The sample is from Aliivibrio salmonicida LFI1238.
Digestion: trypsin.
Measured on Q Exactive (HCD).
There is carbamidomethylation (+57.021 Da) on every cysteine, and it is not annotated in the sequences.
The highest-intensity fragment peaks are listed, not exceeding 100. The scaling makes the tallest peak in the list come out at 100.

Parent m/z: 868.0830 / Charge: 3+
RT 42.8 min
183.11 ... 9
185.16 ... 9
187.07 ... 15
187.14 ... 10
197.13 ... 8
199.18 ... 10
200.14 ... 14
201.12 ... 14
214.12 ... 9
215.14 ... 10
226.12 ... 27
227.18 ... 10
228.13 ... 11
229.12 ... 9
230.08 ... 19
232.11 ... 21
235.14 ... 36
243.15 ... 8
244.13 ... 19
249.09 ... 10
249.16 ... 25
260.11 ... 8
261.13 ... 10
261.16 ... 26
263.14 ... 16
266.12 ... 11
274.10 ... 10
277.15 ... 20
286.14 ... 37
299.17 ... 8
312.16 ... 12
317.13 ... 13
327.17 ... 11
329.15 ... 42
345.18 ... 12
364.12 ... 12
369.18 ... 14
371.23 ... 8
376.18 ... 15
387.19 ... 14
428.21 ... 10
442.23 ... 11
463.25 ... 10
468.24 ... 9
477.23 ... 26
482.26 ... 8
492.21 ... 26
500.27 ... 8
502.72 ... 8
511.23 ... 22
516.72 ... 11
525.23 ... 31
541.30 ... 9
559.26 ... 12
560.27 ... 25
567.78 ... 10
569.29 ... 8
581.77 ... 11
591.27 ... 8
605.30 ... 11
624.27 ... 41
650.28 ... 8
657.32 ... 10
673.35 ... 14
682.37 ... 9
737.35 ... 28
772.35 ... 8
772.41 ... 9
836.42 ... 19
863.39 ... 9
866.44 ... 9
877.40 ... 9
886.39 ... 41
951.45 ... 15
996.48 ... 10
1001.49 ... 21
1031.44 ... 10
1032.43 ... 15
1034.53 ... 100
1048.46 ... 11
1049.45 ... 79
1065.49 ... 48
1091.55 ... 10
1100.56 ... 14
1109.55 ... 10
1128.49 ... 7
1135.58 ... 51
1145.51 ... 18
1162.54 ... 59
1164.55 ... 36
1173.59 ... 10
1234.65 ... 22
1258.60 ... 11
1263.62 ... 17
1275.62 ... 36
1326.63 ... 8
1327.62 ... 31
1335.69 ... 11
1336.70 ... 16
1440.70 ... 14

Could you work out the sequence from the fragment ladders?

The precursor sits at m/z 868.0830 with charge 3+, so the neutral mass is 2601.227 Da.

Reading from the C-terminal end, the y series starts at water plus a proton (19.018):
y2 261.16: +242.14 = a gap that fits E + L/I, or K + N (order open)
y3 376.18: +115.02 = D
y4 477.23: +101.05 = T
y5 624.27: +147.04 = M(+15.99)
y6 737.35: +113.08 = L/I
y7 836.42: +99.07 = V
y8 951.45: +115.03 = D
y9 1065.49: +114.04 = N
y10 1164.55: +99.06 = V
y11 1327.62: +163.07 = Y
y12 1440.70: +113.08 = L/I
Subtract the last y ion from the whole peptide (MH+): 1161.53 = an unassigned stretch

b ladder (N-terminus first), start = proton (1.007):
b ion 187.07: +186.06 = a gap that fits W, or A + D, or E + G (order open)
b ion 286.14: +99.07 = V
b ion 657.32: +371.18 = an unassigned stretch
b ion 772.35: +115.03 = D
b ion 886.39: +114.04 = N
b ion 1049.45: +163.06 = Y
b ion 1162.54: +113.09 = L/I
b ion 1275.62: +113.08 = L/I

These steps get as far as <gap 186.06>V<gap 371.18>DNYLLYVNDVLM[Oxidation]TD<gap 242.14>, leaving the gaps open. Each L may be isoleucine.

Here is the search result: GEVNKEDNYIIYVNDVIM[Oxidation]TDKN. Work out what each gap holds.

186.06 = GE (calculated 186.064)
371.18 = NKE (calculated 371.180)
242.14 = KN (calculated 242.138)
Its calculated mass is 2601.227 Da, and the precursor gives 2601.227.

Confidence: secure
Fragment matches:
b2	187.07
internal-II-28	199.18
internal-EV-28	201.12
internal-VN	214.12
internal-II	227.18
internal-EV	229.12
internal-DN	230.08
internal-YV-28	235.14
y2-18	243.15
y2-17	244.13
internal-M[Oxidation]T	249.09
internal-YI-28	249.16
internal-IM[Oxidation]	261.13
y2	261.16
internal-YV	263.14
internal-YI	277.15
b3	286.14
internal-TDK-18	327.17
internal-VND	329.15
internal-TDK	345.18
internal-M[Oxidation]TD	364.12
y6^2+	369.18
y3	376.18
internal-VNDV	428.21
internal-NDVI	442.23
y4	477.23
internal-YVND	492.21
b9-17^2+	516.72
b9^2+	525.23
y5-64	560.27
b10^2+	581.77
y5	624.27
b6	657.32
y6-64	673.35
y6	737.35
b7	772.35
y7	836.42
b8	886.39
y8	951.45
y9-64	1001.49
b9-18	1031.44
b9-17	1032.43
y9-17	1048.46
b9	1049.45
y9	1065.49
y10-64	1100.56
b10-17	1145.51
b10	1162.54
y10	1164.55
b11-17	1258.60
y11-64	1263.62
b11	1275.62
y11	1327.62
y12	1440.70
Probably co-isolated: GLDLTVTPAGGETFVTR [z=2] - b5 500.27, y8 866.44, y10 1034.53, y11 1135.58, y12 1234.65, y13 1335.69